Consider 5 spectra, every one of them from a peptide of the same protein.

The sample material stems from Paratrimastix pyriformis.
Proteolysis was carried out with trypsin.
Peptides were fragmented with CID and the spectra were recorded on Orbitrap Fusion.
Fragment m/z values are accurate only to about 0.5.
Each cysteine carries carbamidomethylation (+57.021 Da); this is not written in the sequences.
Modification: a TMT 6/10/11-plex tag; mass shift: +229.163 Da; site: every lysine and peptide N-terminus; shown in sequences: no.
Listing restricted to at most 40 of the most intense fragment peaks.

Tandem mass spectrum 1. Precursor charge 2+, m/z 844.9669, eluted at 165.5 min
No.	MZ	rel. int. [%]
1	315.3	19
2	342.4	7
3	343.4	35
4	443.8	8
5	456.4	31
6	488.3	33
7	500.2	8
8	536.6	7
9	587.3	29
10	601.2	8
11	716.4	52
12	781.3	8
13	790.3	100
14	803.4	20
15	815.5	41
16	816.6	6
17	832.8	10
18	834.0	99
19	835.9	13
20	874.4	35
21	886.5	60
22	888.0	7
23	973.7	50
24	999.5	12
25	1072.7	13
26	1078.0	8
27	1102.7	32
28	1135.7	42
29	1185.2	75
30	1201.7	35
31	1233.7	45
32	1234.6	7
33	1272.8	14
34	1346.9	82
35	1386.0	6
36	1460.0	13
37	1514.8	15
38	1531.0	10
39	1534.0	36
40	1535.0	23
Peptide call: ILMEVAWEALER, probability 0.99
Fragment annotation: a1 = 315.3, b1 = 343.4, b2 = 456.4, y4 = 488.3, b3 = 587.3, b4 = 716.4, y6 = 803.4, b5 = 815.5, b5 iso1 = 816.6, p-H2O 2+ = 835.9, y7 = 874.4, b6 = 886.5, y8 = 973.7, b7 = 1072.7, y9 = 1102.7, b8 = 1201.7, y10 = 1233.7, y10 iso1 = 1234.6, b9 = 1272.8, y11 = 1346.9, b10 = 1386.0, b11 = 1514.8

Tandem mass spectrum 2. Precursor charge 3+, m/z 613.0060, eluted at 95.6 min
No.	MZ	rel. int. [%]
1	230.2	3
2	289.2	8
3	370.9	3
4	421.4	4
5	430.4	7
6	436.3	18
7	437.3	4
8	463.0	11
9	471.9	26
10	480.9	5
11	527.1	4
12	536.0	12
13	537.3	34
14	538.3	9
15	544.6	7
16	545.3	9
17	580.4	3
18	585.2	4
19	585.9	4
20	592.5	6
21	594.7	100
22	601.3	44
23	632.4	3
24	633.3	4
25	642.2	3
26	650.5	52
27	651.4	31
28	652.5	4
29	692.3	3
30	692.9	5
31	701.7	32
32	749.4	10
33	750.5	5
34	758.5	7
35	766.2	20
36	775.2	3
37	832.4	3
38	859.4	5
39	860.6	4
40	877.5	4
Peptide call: VQETATTQVLTFNR, probability 0.99
Fragment annotation: y2 = 289.2, y3 = 436.3, y3 iso1 = 437.3, b7-H2O 2+ = 471.9, b8-H2O 2+ = 536.0, y4 = 537.3, y4 iso1 = 538.3, b8 2+ = 545.3, b9 2+ = 594.7, y5-H2O = 632.4, y5-NH3 = 633.3, y5 = 650.5, b11 2+ = 701.7, y6 = 749.4, y6 iso1 = 750.5, b5 = 758.5, b12-H2O 2+ = 766.2, y7 = 877.5

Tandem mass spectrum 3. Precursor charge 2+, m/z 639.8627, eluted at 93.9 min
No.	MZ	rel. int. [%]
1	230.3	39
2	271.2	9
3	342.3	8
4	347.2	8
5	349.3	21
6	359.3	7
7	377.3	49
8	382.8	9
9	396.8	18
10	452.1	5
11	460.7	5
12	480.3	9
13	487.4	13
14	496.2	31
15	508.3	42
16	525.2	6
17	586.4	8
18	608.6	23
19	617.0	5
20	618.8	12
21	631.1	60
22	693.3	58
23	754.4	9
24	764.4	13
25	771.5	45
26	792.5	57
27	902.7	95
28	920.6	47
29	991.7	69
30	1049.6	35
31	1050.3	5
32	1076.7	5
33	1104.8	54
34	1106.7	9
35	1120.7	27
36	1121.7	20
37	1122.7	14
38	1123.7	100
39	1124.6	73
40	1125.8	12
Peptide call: FMQGVQALR, probability 0.99
Fragment annotation: y2-NH3 = 271.2, y3-NH3 = 342.3, a1 = 349.3, y3 = 359.3, b1 = 377.3, y8 2+ = 452.1, a2 = 480.3, y4 = 487.4, b2 = 508.3, y5 = 586.4, a3 = 608.6, p-H2O 2+ = 631.1, b4 = 693.3, y7-NH3 = 754.4, a5 = 764.4, y7 = 771.5, b5 = 792.5, y8 = 902.7, b6 = 920.6, b7 = 991.7, a8 = 1076.7, b8 = 1104.8

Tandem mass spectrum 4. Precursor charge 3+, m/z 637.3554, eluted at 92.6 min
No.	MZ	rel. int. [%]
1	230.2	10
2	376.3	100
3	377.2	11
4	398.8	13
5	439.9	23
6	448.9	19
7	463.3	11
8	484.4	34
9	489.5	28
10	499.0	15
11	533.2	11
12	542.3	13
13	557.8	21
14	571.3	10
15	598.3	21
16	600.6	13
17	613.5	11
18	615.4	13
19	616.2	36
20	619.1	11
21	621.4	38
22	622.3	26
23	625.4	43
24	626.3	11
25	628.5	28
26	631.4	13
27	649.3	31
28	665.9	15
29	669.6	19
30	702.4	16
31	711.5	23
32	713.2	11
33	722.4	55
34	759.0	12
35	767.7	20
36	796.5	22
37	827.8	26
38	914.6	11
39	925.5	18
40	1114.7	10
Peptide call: VAVVAGTSAEM(+15.99)CLK, probability 0.99
Fragment annotation: y1 = 376.3, y1 iso1 = 377.2, y4 2+ = 398.8, b8-H2O 2+ = 448.9, y5 2+ = 463.3, b9-H2O 2+ = 484.4, y2 = 489.5, y6 2+ = 499.0, y7 2+ = 542.3, b10 2+ = 557.8, b4 = 598.3, y9 2+ = 621.4, y3 = 649.3, b5 = 669.6, b12-H2O 2+ = 702.4, b12 2+ = 711.5, b13-H2O 2+ = 759.0, y4 = 796.5, b7 = 827.8, b8 = 914.6, y5 = 925.5, b10 = 1114.7

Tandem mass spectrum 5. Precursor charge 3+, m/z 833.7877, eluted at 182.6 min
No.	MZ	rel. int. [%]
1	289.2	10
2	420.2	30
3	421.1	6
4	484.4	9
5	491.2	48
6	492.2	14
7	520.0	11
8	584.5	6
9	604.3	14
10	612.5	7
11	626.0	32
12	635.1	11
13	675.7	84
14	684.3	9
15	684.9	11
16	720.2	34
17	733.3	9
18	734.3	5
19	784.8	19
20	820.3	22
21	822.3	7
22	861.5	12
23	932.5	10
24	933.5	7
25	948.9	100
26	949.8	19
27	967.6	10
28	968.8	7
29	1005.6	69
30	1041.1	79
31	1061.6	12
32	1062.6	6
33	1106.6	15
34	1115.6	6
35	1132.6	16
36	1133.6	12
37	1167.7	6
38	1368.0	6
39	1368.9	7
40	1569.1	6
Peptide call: LGLVQQVAETVAEAQELAMNR, probability 0.99
Fragment annotation: y2 = 289.2, y3 = 420.2, y3 iso1 = 421.1, b7 2+ = 484.4, y4 = 491.2, y4 iso1 = 492.2, b8 2+ = 520.0, y5 = 604.3, b4 = 612.5, b10-H2O 2+ = 626.0, b10 2+ = 635.1, b11-H2O 2+ = 675.7, b11 2+ = 684.3, b12 2+ = 720.2, y6 = 733.3, y6 iso1 = 734.3, b13 2+ = 784.8, b14 2+ = 820.3, y7 = 861.5, y8 = 932.5, y8 iso1 = 933.5, b16 2+ = 948.9, b7 = 967.6, b7 iso1 = 968.8, y9 = 1061.6, y9 iso1 = 1062.6, b19 2+ = 1106.6, y10-NH3 = 1115.6, y10 = 1132.6, y10 iso1 = 1133.6, b9 = 1167.7, b11 = 1368.0

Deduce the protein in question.
Narbonolide/10-deoxymethynolide synthase PikA1 (PAPYR_8948, A0ABQ8U9J5).